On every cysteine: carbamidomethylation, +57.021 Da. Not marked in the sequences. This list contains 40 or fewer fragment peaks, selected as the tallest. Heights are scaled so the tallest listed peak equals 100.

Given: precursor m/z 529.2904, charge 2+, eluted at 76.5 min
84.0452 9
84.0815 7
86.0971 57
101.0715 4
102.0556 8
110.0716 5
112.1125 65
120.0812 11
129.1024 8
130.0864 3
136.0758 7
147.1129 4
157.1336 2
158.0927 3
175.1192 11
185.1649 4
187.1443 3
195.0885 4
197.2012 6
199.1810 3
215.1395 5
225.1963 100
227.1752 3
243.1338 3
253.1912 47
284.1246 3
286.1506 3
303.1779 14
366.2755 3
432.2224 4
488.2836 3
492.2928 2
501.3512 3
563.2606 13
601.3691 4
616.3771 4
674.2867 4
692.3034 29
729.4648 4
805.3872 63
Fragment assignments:
* 225.1963 = a2
* 112.1125 = a1
* 805.3872 = y6
* 86.0971 = L/I immonium
* 253.1912 = b2
* 692.3034 = y5
* 303.1779 = y2
* 563.2606 = y4
* 175.1192 = y1
* 84.0452 = E-H2O immonium
* 102.0556 = E immonium
* 215.1395 = internal IE-CO
* 101.0715 = Q immonium
* 432.2224 = y3
* 674.2867 = y5-H2O
* 227.1752 = internal LI
* 243.1338 = internal IE
* 199.1810 = internal LI-CO
* 366.2755 = b3
* 286.1506 = y2-NH3
* 158.0927 = y1-NH3
Interpretation: [+26.0157]-LLIEMEQR, 85%
Mods: an acetaldehyde adduct on the N-terminus | Calculated mass: 1056.5638 Da | Explained intensity: 84% | Backbone bonds with an ion: 6 of 7 | Order taken from the database: L1-L2

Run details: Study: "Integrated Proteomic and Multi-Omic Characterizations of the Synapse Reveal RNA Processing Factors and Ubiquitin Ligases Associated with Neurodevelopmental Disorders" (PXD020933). The study covers Homo sapiens and Mus musculus. Experimental condition: strain: hiPSC-derived induced neurons; material: induced neurons; time: 3 weeks; extract: postsynaptic density fraction. Digestion was done with trypsin. Fragmentation by HCD; spectra measured on Q Exactive.